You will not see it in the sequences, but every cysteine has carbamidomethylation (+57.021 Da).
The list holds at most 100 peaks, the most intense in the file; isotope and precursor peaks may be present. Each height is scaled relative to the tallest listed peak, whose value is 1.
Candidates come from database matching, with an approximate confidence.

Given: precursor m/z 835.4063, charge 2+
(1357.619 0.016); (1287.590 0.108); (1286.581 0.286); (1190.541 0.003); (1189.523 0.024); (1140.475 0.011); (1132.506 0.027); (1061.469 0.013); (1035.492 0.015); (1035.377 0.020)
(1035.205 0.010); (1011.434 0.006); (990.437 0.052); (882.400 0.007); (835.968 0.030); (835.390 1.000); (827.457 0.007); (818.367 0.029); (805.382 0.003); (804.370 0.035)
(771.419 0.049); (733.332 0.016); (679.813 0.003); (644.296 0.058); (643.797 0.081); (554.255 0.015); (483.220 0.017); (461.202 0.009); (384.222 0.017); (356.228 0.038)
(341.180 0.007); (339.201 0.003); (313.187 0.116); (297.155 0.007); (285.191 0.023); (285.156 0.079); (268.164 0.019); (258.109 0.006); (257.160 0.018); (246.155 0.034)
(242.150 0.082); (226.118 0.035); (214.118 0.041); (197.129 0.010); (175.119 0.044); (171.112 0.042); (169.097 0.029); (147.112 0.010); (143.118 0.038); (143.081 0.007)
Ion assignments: 147.112 [y_1] | 733.332 [y_7] | 804.370 [y_8] | 1061.469 [y_11] | 1132.506 [y_12] | 1189.523 [y_13] | 1286.581 [y_14] | 643.797 [y_14++] | 1357.619 [y_15] | 171.112 [b_2] | 242.150 [b_3] | 313.187 [b_4] | 384.222 [b_5] | 143.118 [a_2] | 285.191 [a_4] | 356.228 [a_5] | 143.081 [int(AA)] | 169.097 [int(AP)] | 214.118 [int(AAA)] | 226.118 [int(APG)] | 258.109 [int(GAE)] | 297.155 [int(AAPG)] | 483.220 [int(PGAGAE)] | 644.296 [y_14++ iso1] | 1287.590 [y_14 iso1]
Putative peptide: AVAAAPGAGAEAADAAEEK - 98%
Modifications: none
Chemical formula: C69H112N20O28
Calculated monoisotopic mass: 1668.7955 Da
Measured neutral mass: 1668.798 Da
Termini: one end was not made by the enzyme
Order not shown by the fragments: A1-V2, G9-E11, A13-E18

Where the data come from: The sample was digested using trypsin. MS/MS acquired on Q Exactive.